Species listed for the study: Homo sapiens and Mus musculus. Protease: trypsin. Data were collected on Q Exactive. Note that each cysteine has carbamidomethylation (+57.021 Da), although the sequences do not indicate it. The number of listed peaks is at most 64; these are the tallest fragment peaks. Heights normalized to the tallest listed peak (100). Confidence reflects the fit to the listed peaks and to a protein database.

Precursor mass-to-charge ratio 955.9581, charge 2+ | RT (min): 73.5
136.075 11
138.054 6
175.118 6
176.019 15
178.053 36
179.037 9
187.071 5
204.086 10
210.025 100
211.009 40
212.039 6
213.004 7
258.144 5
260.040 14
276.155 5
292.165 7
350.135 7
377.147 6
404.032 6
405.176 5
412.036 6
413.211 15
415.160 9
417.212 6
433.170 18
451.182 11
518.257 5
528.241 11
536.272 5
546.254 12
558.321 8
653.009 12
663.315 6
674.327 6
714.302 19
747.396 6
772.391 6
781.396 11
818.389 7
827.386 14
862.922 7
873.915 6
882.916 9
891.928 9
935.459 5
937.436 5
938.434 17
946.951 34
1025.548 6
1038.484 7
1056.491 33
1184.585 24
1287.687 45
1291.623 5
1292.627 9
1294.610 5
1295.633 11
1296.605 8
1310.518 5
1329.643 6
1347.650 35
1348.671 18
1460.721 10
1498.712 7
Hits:
* EGYTIYKTQLGEDHEK (confident)
Modified residues: none
Chemical formula: C84H127N21O30
Calculated monoisotopic mass: 1909.9058 Da
Backbone bonds with an ion: 12 of 15
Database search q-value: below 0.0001
Fragment assignments:
136.075 11 imm(Y)
138.054 6 unassigned
175.118 6 unassigned
176.019 15 unassigned
178.053 36 unassigned
179.037 9 unassigned
187.071 5 b2
204.086 10 unassigned
210.025 100 unassigned
211.009 40 unassigned
212.039 6 unassigned
213.004 7 unassigned
258.144 5 y2-H2O
260.040 14 unassigned
276.155 5 y2
292.165 7 int(YK)
350.135 7 b3
377.147 6 unassigned
404.032 6 unassigned
405.176 5 unassigned
412.036 6 unassigned
413.211 15 y3
415.160 9 unassigned
417.212 6 unassigned
433.170 18 b4-H2O
451.182 11 b4
518.257 5 unassigned
528.241 11 y4
536.272 5 unassigned
546.254 12 b5-H2O
558.321 8 unassigned
653.009 12 unassigned
663.315 6 unassigned
674.327 6 y11²⁺
714.302 19 y6
747.396 6 unassigned
772.391 6 y13-H2O²⁺
781.396 11 y13²⁺
818.389 7 b14²⁺
827.386 14 y7
862.922 7 y14²⁺
873.915 6 unassigned
882.916 9 b15²⁺
891.928 9 unassigned
935.459 5 unassigned
937.436 5 y8-H2O
938.434 17 unassigned
946.951 34 precursor-H2O²⁺
1025.548 6 unassigned
1038.484 7 y9-H2O
1056.491 33 y9
1184.585 24 y10
1287.687 45 unassigned
1291.623 5 unassigned
1292.627 9 unassigned
1294.610 5 unassigned
1295.633 11 unassigned
1296.605 8 unassigned
1310.518 5 unassigned
1329.643 6 y11-H2O
1347.650 35 y11
1348.671 18 unassigned
1460.721 10 y12
1498.712 7 b13